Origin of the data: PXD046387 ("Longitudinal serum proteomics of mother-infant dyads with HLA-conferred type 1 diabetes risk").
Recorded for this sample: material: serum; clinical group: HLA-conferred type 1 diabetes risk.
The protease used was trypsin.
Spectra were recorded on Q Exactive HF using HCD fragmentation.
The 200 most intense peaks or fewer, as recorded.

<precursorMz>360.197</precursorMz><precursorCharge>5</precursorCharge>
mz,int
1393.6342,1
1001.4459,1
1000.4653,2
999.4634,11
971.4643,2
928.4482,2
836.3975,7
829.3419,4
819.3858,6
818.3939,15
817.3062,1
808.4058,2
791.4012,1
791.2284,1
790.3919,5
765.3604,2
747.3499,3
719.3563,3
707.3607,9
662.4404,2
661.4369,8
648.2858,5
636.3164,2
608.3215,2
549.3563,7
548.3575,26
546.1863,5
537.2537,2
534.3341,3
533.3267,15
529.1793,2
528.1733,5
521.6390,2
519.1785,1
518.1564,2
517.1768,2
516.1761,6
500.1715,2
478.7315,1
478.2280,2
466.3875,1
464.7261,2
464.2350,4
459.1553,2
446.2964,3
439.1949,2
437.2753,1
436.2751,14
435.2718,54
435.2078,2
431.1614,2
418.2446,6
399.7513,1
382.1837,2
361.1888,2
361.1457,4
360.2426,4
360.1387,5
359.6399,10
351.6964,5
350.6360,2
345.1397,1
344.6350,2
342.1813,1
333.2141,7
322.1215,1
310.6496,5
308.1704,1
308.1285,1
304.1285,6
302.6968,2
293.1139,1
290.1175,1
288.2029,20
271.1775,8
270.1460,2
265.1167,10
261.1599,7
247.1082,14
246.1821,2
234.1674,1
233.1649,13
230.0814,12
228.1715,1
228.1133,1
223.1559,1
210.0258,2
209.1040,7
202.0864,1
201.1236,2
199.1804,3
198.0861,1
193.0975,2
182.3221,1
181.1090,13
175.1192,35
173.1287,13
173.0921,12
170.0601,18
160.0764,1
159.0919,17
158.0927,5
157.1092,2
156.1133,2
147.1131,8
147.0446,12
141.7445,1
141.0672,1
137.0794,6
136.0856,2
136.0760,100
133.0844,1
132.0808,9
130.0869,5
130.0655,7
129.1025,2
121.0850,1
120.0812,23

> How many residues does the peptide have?
It contains 15 residues.

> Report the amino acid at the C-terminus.
R, arginine.

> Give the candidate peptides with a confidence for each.
#1 YEGGREHVAHLLFLR 99%

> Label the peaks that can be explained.
120.0812: F immonium; 121.0850: F immonium iso1; 136.0760: Y immonium; 137.0794: Y immonium iso1; 157.1092: y(1)-H2O; 158.0927: y(1)-NH3; 175.1192: y(1); 181.1090: int. AH-CO; 209.1040: int. AH; 233.1649: int. LF-CO; 234.1674: int. LF-CO iso1; 261.1599: int. LF; 265.1167: a(2); 271.1775: y(2)-NH3; 288.2029: y(2); 293.1139: b(2); 308.1704: int. HVA; 399.7513: y(6)++; 418.2446: y(3)-NH3; 435.2718: y(3); 436.2751: y(3) iso1; 437.2753: y(3) iso2; 548.3575: y(4); 549.3563: y(4) iso1; 661.4369: y(5); 662.4404: y(5) iso1; 971.4643: a(9); 999.4634: b(9); 1000.4653: b(9) iso1

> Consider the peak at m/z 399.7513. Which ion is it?
m/z 399.7513 is assigned as y(6)++, that is, the last 6 residues (HLLFLR), charge 2+.